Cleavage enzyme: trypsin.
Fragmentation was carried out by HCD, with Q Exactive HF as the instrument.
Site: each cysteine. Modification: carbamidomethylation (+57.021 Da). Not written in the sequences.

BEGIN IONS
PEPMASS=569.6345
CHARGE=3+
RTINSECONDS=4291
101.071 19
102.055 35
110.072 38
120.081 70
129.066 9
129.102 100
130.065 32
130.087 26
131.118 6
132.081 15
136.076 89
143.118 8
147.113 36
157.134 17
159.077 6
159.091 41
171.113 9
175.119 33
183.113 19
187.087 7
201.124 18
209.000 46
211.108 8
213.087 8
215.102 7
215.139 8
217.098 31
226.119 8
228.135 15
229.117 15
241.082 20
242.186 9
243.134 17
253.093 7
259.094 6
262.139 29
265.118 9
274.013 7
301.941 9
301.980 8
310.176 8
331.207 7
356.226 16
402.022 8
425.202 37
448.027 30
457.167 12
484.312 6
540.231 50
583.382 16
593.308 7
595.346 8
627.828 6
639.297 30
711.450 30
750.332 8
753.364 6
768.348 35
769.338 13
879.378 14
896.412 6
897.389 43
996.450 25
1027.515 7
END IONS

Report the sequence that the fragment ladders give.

Precursor at m/z 569.6345 and 3+, hence neutral mass 1705.882 Da.

The y series goes from the C-terminus, and its starting value is water plus a proton (19.018):
y1 147.113: +128.095 = K
y2 262.139: +115.026 = D
y3 425.202: +163.063 = Y
y4 540.231: +115.029 = D
y5 639.297: +99.066 = V
y6 768.348: +129.051 = E
y7 897.389: +129.041 = E
y8 996.450: +99.061 = V
From the last y ion to the whole peptide (MH+): 710.44 = a gap that this step does not resolve

b series, read from the N-terminus, starting from a proton (1.007):
b2 242.186: +241.179 = a gap that fits K + L/I (order open)
b4 484.312: +242.126 = a gap that fits E + L/I, or K + N (order open)
b5 583.382: +99.070 = V
b6 711.450: +128.068 = Q

These singly charged ions give only part of the sequence: <gap 241.179><gap 242.126>VQVEEVDYDK.

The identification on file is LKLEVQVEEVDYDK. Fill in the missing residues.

The gap of 241.179 is LK, calculated 241.179.
The gap of 242.126 is LE, calculated 242.127.
Total: 1705.877 Da calculated, 1705.882 Da from the precursor.

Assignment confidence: 0.99
Peaks accounted for: y1-H2O at 129.102, immonium Y at 136.076, y4 at 540.231, y7 at 897.389, y3 at 425.202, y1 at 147.113, y6 at 768.348, immonium E at 102.055, b6 at 711.450, y5 at 639.297, y2 at 262.139, y1-NH3 at 130.087, y8 at 996.450, immonium Q at 101.071, b5 at 583.382, b6++ at 356.226, y7-H2O at 879.378, b2 at 242.186, y6-H2O at 750.332, b4 at 484.312